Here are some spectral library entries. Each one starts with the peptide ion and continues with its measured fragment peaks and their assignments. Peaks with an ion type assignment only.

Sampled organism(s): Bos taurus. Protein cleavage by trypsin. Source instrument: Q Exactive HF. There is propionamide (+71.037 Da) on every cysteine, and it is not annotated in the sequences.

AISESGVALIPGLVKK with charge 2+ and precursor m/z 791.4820
129.102	36	y1-H2O
130.085	10	y1-NH3
147.113	23	y1
157.133	34	a2
185.129	22	b2
217.079	14	SE internal
244.162	12	a3
272.160	8	b3
275.204	11	y2
383.186	10	b4-H2O
495.330	15	PGLVK internal
641.434	100	y6
644.314	11	b7
699.410	12	y14^2
715.349	12	b8
754.517	34	y7
867.606	18	y8
938.640	59	y9
1094.729	22	y11
1181.764	21	y12
1397.815	15	y14
Match confidence: high

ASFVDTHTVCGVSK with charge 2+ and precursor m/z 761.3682
120.081	91	imm(F)
129.102	62	y1-H2O
147.113	70	y1
217.119	100	y2-NH3
234.145	72	y2
288.133	92	b3-H2O
306.144	25	b3
390.232	32	y4
405.214	23	b4
501.748	26	y9^2
546.269	24	y5-H2O
564.283	35	y5
663.349	31	y6
752.366	25	prec-H2O^2
752.869	26	prec-NH3^2
764.406	44	y7
901.457	47	y8
1002.486	43	y9
1117.530	59	y10
1216.609	26	y11
Match confidence: high

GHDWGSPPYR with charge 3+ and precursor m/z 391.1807
110.072	30	imm(H)
136.076	38	imm(Y)
175.119	45	y1
195.088	17	b2
266.647	53	y4^2
310.113	16	b3
435.235	100	y3
532.289	48	y4
553.215	15	b5
622.234	13	b6-H2O
Match confidence: high